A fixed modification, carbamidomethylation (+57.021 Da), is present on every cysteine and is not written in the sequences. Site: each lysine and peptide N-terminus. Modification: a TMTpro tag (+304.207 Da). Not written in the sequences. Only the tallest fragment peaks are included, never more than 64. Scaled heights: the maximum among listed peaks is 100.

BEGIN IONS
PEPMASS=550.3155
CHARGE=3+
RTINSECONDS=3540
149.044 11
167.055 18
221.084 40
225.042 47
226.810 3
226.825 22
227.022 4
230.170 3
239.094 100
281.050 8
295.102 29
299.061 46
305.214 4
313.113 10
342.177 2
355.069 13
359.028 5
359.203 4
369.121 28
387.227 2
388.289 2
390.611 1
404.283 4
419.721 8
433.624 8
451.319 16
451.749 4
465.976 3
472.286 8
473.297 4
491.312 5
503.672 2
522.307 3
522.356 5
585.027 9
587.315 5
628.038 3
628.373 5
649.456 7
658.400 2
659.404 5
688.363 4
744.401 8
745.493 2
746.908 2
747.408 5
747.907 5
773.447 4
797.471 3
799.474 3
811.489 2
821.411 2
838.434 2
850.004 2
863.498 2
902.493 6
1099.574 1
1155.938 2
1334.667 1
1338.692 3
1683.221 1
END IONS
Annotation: intact tag at 305.214 | b_4 2+ at 419.721 | y_1 at 451.319 | y_2 at 522.356 | b_4-NH3 at 821.411 | b_4 at 838.434
Match: RDFDAAFAK (90%)
Modifications: only the fixed ones; Precursor mass error: +1.0 ppm; Matched intensity: 6%; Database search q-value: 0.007; Observed mass: 1647.925 Da

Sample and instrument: Proteins were proteolysed with trypsin. Tandem mass spectra were obtained on Orbitrap Fusion Lumos.